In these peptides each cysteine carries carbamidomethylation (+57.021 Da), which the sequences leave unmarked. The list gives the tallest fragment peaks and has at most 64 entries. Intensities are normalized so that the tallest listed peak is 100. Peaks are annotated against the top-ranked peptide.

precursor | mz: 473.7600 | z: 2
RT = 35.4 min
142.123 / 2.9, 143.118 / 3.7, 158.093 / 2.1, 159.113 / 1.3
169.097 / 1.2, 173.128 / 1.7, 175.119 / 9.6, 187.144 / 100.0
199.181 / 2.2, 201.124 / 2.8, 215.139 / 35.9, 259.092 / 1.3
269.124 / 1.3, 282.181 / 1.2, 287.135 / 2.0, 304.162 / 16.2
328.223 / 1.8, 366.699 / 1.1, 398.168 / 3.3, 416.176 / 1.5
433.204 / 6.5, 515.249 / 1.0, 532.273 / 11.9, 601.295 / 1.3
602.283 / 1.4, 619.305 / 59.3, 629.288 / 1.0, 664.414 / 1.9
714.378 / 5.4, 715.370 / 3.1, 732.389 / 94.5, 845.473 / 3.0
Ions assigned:
y1-NH3: 158.09
internal LS-CO: 173.13
y1: 175.12
a2: 187.14
internal LS: 201.12
b2: 215.14
internal EE: 259.09
y2-NH3: 287.14
y2: 304.16
b3: 328.22
y6²⁺: 366.70
y3-NH3: 416.18
y3: 433.20
y4-NH3: 515.25
y4: 532.27
y5-H2O: 601.30
y5-NH3: 602.28
y5: 619.31
y6-H2O: 714.38
y6: 732.39
y7: 845.47
Top hit: TLLSVEER
ID confidence: good, 90%
Mass error: -8.1 ppm | Intensity explained: 94% | From protein: 8-oxo-dGDP phosphatase NUDT18 (NUDT18, Q6ZVK8) | Species: Homo sapiens | Residues whose order the peaks leave open: none

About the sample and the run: Species: Homo sapiens. Fragmentation type: HCD.